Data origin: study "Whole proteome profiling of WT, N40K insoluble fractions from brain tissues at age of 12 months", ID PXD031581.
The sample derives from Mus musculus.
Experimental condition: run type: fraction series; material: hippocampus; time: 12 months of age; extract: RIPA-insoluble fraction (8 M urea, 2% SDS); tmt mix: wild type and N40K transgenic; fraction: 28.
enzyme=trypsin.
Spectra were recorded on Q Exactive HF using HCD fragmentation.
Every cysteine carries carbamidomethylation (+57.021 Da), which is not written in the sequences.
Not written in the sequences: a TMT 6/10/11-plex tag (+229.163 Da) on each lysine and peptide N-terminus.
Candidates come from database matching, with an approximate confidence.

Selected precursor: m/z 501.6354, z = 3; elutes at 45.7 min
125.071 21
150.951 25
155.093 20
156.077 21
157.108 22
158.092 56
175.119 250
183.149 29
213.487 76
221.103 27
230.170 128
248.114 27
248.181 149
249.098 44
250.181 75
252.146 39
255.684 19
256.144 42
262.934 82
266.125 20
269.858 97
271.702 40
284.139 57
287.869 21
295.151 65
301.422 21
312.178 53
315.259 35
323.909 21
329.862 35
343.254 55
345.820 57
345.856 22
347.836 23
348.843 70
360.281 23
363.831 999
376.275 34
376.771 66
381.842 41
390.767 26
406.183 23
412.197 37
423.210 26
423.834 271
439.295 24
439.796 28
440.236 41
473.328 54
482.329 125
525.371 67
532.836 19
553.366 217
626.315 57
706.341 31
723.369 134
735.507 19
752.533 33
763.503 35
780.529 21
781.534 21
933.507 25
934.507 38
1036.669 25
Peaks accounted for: 175.119 (y1+ +R); 312.178 (y2+ +H); 440.236 (y3+ +Q); 626.315 (y4+ +W); 723.369 (y5+ +P); 933.507 (y7+ +PL); 343.254 (b1+ +L); 250.181 (b2++ +R); 780.529 (b5+ +APL); 390.767 (b5++); 439.295 (b6++ +P); 157.108 (y1-H2O+); 158.092 (y1-NH3+); 295.151 (y2-NH3+); 423.210 (y3-NH3+); 706.341 (y5-NH3+); 482.329 (b2-NH3+); 553.366 (b3-NH3+); 763.503 (b5-NH3+); 315.259 (a1+); 752.533 (a5+); 412.197 (PWQ internal); 230.170 (intact tag)
Best hit: LRAPLPWQHR (confidence 99%)
Mods: only the fixed ones; Molecular formula: C67[13C]4H112N21[15N]O14; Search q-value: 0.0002; Source protein: Basement membrane-specific heparan sulfate proteoglycan core protein (Hspg2, Q05793); Location: 2569-2578; Order not fixed by the main ion series: P4-L5